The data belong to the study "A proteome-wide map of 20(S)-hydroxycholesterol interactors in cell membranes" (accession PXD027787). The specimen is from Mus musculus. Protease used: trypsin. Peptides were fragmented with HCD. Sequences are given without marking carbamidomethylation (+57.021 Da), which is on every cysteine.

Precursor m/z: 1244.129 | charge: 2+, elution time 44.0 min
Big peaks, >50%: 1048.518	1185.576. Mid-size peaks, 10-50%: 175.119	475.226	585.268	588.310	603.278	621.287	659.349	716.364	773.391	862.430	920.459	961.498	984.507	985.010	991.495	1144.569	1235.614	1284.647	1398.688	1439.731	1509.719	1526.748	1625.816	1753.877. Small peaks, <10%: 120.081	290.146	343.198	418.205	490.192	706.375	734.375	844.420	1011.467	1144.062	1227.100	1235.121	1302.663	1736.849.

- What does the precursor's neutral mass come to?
  That works out to 2486.243 Da: (m/z − 1.00728) × 2.

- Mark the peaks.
  175.12,y1
290.15,y2
418.21,y4
475.23,y5
588.31,y6
659.35,y7
773.39,y8
920.46,y9
991.50,y10
1048.52,y11
1185.58,y12
1284.65,y13
1398.69,y14
1526.75,y15
1625.82,y16
1753.88,y17
984.51,y19^2
1144.06,y22^2
621.29,b6
734.38,b7
862.43,b8
961.50,b9
1302.66,b12
1439.73,b13
1509.72,y15-NH3
1736.85,y17-NH3
603.28,b6-H2O
716.36,b7-H2O
844.42,b8-H2O
706.38,a7
1235.12,prec-H2O^2
1235.61,prec-NH3^2
343.20,internal-TLQ
120.08,Imm-F
985.01,y19^2 isotope
1144.57,y22^2 isotope

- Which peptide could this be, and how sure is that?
  LSFGDTLQVQNVHGAFNALGGADR, 90%